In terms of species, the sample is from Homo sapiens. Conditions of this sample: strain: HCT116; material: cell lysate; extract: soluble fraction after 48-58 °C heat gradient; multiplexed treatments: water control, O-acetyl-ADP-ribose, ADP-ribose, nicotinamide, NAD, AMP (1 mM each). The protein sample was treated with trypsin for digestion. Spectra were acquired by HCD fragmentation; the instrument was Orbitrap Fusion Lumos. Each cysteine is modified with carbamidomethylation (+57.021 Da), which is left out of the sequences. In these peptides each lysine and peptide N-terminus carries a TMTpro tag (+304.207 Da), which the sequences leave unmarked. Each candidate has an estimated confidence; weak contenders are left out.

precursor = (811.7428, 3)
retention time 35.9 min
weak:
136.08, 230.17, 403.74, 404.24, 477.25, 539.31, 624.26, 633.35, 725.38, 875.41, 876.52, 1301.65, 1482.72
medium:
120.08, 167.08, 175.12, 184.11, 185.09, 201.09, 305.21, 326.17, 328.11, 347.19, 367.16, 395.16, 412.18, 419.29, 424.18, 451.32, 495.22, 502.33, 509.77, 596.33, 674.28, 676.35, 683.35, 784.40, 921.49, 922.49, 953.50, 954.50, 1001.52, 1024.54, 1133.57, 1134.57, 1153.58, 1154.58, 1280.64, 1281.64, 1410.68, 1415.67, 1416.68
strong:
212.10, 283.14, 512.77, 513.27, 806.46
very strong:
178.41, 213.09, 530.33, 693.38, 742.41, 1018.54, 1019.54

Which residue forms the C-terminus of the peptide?
Arginine, R.

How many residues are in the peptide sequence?
Number of residues: 20.

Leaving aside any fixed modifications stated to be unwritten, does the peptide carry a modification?
No reportable modification.

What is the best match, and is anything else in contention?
{"PQPDPNAEFDPDLPGGGLHR": "secure, 99%"}

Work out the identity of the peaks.
175.12	y1
539.31	y5
596.33	y6
693.38	y7
347.19	y7^2+
806.46	y8
403.74	y8^2+
921.49	y9
1018.54	y10
509.77	y10^2+
1133.57	y11
1280.64	y12
530.33	b2
742.41	b4
953.50	b6
1024.54	b7
1153.58	b8
1415.67	b10
676.35	y7-NH3
1001.52	y10-NH3
725.38	b4-NH3
502.33	a2
184.11	internal PN-CO
185.09	internal PD-CO
201.09	internal AE
212.10	internal PN
213.09	internal PD
283.14	internal PNA
326.17	internal PDL
328.11	internal DPD
412.18	internal PNAE
424.18	internal PDPN
495.22	internal PDPNA
624.26	internal PDPNAE
674.28	internal PNAEFD
120.08	F immonium
305.21	tag ion
922.49	y9 iso1
954.50	b6 iso1
1019.54	y10 iso1
1154.58	b8 iso1
1416.68	b10 iso1

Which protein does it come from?
Zinc finger protein 593 (ZNF593, O00488), residues 43 to 62.

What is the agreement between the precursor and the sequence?
theoretical_mz=811.7421; error=+0.8 ppm.

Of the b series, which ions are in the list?
b2, b4, b6, b7, b8 and b10.